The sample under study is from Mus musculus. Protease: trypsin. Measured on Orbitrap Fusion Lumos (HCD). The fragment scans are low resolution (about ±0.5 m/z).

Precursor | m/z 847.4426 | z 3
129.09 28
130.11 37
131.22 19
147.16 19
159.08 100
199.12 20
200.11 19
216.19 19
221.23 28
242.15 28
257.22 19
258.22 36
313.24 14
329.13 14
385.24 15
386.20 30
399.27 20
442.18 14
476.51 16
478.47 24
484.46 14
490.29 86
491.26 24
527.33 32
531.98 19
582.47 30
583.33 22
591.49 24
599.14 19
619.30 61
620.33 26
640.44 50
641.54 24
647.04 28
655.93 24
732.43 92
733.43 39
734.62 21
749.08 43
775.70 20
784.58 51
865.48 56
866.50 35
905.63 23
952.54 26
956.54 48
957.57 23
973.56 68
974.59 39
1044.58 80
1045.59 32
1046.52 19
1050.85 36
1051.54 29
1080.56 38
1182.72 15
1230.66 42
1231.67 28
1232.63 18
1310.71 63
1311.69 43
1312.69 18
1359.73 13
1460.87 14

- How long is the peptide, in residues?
  21 residues in total.

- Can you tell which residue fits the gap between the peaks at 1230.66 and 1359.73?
  The peaks are 129.07 apart, matching glutamate (E) with residue mass 129.04.

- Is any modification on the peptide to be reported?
  No.

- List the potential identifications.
  LQERLPQSQTEWAQLLESQQK
Assignment confidence: 99%

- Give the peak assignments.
  147.16: y1
490.29: y4
619.30: y5
732.43: y6
973.56: y8
1044.58: y9
1230.66: y10
1359.73: y11
1460.87: y12
242.15: b2
527.33: b4
640.44: b5
865.48: b7
952.54: b8
1080.56: b9
591.49: b10²⁺
1310.71: b11
655.93: b11²⁺
749.08: b12²⁺
784.58: b13²⁺
129.09: y1-H2O
130.11: y1-NH3
257.22: y2-H2O
258.22: y2-NH3
385.24: y3-H2O
386.20: y3-NH3
956.54: y8-NH3
582.47: b10-H2O²⁺
647.04: b11-H2O²⁺
159.08: imm W
491.26: y4 13C
620.33: y5 13C
641.54: b5 13C
733.43: y6 13C
866.50: b7 13C
957.57: y8-NH3 13C
974.59: y8 13C
1045.59: y9 13C
1231.67: y10 13C
1311.69: b11 13C

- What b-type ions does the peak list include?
  b2, b4, b5, b7, b8, b9, b10, b11, b12 and b13.